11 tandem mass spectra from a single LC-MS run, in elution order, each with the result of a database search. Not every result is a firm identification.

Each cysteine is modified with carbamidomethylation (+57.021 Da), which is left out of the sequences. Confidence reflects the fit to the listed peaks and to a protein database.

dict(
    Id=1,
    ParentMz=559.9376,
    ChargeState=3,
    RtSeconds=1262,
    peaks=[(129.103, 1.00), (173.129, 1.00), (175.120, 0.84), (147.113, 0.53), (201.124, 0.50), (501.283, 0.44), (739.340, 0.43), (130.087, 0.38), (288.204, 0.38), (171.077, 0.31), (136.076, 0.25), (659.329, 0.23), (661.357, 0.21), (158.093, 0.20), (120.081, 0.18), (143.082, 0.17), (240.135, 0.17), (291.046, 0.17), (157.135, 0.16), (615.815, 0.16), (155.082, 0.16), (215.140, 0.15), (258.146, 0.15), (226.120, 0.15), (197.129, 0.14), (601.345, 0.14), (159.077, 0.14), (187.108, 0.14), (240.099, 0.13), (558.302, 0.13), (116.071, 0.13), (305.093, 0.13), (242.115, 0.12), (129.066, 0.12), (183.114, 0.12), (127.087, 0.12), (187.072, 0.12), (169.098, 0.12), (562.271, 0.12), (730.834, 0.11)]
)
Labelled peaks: {"175.120": "y1 +R", "288.204": "y2 +I", "615.815": "y10^2", "659.329": "y11^2 +S", "739.340": "y12^2 +C", "201.124": "b2 +TV", "158.093": "y1-NH3", "730.834": "y12-NH3^2", "183.114": "b2-H2O", "173.129": "a2", "305.093": "internal CSG"}
Top candidate: TVCSGVEEQDREIR (strong)
Precursor error: +7.2 ppm
Neutral mass: 1676.791 Da
Order not shown by the fragments: T1-V2, G5-E12

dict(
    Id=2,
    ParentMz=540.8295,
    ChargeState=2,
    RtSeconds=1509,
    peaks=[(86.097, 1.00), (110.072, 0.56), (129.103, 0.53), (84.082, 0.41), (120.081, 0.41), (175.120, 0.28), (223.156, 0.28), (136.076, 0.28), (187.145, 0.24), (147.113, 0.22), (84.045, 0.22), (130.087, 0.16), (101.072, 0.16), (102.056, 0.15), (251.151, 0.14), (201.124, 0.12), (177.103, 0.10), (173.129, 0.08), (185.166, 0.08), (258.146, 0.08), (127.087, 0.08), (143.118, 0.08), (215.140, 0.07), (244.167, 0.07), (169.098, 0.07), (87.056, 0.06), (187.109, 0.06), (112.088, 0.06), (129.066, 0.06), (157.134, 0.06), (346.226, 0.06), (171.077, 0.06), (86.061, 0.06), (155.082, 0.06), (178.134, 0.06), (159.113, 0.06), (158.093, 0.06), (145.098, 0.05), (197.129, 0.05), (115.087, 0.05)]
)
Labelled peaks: {"147.113": "y1 +K", "251.151": "b2 +HI", "129.103": "y1-H2O", "130.087": "y1-NH3", "346.226": "b3-H2O", "223.156": "a2", "84.045": "imm. E-H2O", "84.082": "imm. K-NH3", "86.097": "imm. L/I", "102.056": "imm. E", "110.072": "imm. H"}
Top candidate: HILVIEGATK (weak)
Neutral mass: 1079.644 Da

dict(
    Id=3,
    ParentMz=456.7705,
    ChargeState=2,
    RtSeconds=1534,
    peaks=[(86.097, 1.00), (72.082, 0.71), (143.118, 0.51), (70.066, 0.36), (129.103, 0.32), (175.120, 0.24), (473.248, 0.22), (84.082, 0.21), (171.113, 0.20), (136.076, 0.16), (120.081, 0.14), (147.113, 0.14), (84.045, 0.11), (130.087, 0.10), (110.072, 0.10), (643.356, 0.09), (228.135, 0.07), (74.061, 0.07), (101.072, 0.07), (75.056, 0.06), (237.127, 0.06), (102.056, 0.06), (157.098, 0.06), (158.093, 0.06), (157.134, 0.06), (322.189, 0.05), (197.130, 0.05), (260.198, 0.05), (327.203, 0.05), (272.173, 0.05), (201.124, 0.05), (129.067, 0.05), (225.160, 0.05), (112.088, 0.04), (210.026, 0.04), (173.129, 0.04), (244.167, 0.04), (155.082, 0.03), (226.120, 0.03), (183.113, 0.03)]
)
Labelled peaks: no assignments
Top candidate: not identified
Neutral mass: 911.526 Da

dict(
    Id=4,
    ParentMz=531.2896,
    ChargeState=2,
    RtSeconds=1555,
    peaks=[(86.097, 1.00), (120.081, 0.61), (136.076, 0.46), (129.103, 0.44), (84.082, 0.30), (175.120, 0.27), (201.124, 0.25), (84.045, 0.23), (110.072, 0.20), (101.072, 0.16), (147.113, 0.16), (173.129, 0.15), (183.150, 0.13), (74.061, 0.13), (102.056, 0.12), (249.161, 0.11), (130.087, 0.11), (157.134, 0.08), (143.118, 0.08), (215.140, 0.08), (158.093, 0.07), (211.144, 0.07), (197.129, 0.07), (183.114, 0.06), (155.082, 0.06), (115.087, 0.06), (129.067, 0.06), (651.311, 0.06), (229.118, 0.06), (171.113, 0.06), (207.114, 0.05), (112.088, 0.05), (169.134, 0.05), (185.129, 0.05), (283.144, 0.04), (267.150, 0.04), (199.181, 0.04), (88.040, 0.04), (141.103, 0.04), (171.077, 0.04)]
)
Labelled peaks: {"175.120": "y1 +R", "651.311": "y5", "201.124": "b2 +TV", "158.093": "y1-NH3", "183.114": "b2-H2O", "74.061": "a1", "173.129": "a2", "169.134": "internal VP-CO", "183.150": "internal PL-CO", "197.129": "internal VP", "211.144": "internal PL", "84.045": "imm. E-H2O", "86.097": "imm. L/I", "102.056": "imm. E", "112.088": "imm. R-NH3", "136.076": "imm. Y"}
Top candidate: TVPLYESPR (moderate); else TVPIYESPR (very weak)
I/L variants: identical fragment masses.
Neutral mass: 1060.565 Da

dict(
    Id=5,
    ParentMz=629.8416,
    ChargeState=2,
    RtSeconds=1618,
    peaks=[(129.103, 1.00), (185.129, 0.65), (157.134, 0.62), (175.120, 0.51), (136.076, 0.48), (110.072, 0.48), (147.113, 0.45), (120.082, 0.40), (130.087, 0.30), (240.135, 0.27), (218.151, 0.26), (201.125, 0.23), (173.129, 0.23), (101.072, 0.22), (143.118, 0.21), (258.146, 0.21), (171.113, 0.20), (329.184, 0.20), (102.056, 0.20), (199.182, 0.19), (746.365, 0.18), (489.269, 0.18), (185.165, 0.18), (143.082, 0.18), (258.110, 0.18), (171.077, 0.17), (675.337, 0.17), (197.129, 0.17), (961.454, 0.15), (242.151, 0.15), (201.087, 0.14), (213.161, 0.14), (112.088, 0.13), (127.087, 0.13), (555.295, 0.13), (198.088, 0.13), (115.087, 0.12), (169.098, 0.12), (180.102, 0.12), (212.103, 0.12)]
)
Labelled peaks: {"147.113": "y1 +K", "218.151": "y2 +A", "489.269": "y5 +AAE", "675.337": "y7 +AD", "746.365": "y8 +A", "961.454": "y11 +GSA", "185.129": "b2 +LA", "129.103": "y1-H2O", "130.087": "y1-NH3", "201.125": "y2-NH3", "329.184": "y3-H2O", "157.134": "a2", "240.135": "internal LGS-H2O", "242.151": "internal ALG", "258.110": "internal AAD", "258.146": "internal LGS", "102.056": "imm. E"}
Top candidate: LALGSAAADAAEAK (very strong)
Precursor error: +9.7 ppm
Neutral mass: 1257.669 Da
Order not shown by the fragments: L1-A2, G4-A6, A8-D9, A10-E12

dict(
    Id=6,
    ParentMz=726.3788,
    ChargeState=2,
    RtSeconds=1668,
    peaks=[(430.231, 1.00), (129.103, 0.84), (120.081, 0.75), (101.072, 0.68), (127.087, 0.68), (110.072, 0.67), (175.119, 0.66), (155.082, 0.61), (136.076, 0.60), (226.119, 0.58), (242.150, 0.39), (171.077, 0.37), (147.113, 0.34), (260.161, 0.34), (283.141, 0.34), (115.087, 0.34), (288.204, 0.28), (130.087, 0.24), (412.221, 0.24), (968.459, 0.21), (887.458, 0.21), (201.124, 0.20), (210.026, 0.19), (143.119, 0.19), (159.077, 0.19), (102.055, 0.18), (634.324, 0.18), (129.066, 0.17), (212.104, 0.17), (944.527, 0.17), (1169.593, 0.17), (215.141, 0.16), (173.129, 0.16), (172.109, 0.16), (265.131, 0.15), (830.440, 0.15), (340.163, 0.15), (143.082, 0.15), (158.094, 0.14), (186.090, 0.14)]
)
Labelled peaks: no assignments
Top candidate: no peptide assigned
Neutral mass: 1450.743 Da

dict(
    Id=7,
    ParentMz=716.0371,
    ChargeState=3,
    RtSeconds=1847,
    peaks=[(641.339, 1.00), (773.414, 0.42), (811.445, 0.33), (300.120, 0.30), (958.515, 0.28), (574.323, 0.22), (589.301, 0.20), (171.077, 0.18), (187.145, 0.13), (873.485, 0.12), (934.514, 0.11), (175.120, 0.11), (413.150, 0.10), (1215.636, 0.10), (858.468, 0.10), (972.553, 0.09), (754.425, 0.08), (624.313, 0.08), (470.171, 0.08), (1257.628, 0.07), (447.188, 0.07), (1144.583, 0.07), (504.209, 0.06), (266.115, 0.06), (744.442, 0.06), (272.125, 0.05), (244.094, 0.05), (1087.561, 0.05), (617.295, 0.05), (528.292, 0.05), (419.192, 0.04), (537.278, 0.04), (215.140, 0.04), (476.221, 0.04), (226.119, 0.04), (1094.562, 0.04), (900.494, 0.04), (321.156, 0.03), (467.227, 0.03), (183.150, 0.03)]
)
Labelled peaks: no assignments
Top candidate: unidentified
Neutral mass: 2145.089 Da

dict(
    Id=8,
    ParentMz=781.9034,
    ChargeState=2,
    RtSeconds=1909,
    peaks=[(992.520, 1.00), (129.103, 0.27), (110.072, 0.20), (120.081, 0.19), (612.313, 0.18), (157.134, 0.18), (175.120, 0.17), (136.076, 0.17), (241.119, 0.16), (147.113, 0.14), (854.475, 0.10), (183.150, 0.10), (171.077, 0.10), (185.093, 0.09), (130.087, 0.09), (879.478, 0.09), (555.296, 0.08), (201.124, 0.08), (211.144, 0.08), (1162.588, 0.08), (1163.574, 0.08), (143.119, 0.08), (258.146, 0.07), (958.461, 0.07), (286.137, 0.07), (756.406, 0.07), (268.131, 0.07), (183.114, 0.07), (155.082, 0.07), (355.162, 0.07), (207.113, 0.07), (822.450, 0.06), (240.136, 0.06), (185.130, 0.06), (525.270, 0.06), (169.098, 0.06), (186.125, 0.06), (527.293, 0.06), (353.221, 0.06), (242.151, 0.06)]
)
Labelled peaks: no assignments
Top candidate: no reliable match
Neutral mass: 1561.792 Da

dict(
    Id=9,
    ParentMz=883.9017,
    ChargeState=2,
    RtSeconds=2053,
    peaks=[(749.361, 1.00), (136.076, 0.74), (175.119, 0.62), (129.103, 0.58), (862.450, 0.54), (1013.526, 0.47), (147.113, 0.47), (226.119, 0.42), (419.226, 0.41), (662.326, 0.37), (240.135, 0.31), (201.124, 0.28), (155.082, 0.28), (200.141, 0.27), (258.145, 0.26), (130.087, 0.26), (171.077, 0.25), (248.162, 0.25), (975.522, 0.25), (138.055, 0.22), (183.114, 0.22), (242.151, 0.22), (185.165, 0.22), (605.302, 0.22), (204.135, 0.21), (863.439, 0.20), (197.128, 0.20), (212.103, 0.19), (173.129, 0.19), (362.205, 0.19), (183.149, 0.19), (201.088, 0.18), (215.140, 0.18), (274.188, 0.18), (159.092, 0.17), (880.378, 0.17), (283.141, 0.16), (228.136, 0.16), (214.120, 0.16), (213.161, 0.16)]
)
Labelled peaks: no assignments
Top candidate: none found
Neutral mass: 1765.789 Da

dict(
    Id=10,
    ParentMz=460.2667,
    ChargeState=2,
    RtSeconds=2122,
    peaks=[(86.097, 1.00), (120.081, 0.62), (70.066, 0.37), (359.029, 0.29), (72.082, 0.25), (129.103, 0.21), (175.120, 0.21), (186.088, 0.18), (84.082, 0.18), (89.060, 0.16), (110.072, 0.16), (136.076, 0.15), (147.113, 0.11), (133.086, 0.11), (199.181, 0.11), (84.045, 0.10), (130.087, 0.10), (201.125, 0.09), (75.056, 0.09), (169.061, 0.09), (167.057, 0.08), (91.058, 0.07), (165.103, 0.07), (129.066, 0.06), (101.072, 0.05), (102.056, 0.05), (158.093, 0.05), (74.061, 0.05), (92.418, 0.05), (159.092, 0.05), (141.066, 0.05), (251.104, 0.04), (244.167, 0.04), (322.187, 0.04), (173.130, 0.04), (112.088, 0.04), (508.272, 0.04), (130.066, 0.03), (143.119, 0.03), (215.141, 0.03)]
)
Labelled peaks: {"175.120": "y1 +R", "322.187": "y2 +F", "508.272": "y3 +W", "186.088": "b2 +GQ", "169.061": "b2-NH3", "158.093": "a2", "84.045": "imm. Q-NH3", "86.097": "imm. L/I", "101.072": "imm. Q", "112.088": "imm. R-NH3", "120.081": "imm. F", "159.092": "imm. W"}
Top candidate: GQILWFR (very weak)
Neutral mass: 918.519 Da

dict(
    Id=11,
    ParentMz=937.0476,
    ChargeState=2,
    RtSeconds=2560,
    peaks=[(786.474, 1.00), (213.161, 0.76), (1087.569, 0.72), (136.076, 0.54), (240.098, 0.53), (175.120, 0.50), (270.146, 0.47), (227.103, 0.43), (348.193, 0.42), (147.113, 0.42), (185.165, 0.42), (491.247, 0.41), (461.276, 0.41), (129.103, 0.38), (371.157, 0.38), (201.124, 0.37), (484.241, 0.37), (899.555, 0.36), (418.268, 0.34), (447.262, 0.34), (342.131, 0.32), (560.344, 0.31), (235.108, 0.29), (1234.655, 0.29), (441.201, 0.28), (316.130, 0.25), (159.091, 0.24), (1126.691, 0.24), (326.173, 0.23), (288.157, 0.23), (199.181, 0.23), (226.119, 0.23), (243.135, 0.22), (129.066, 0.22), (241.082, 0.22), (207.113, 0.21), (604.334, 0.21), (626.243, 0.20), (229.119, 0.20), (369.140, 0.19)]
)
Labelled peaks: {"147.113": "y1 +K", "491.247": "y5", "604.334": "y6 +I", "1087.569": "y11", "213.161": "b2 +VL", "560.344": "b5 +IYA", "129.103": "y1-H2O", "201.124": "y2-NH3", "288.157": "y3-NH3", "185.165": "a2", "348.193": "internal IYA", "371.157": "internal PSGE", "461.276": "internal LIYA", "484.241": "internal PSGEI", "136.076": "imm. Y"}
Top candidate: VLIYAILPSGEIIADSAK (strong)
Precursor error: +10.6 ppm
Neutral mass: 1872.081 Da
Order not shown by the fragments: V1-L2, I3-A5, P8-I12, A14-A17

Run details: Organisms in this study: Rattus norvegicus and Cavia porcellus. Recorded for this sample: run type: fraction series; material: cochlea (whole tissue); health: healthy; extract: SDS-PAGE in-gel trypsin digest; fraction: gel slice 2. Digested with trypsin. How were the spectra acquired? On Q Exactive, using HCD.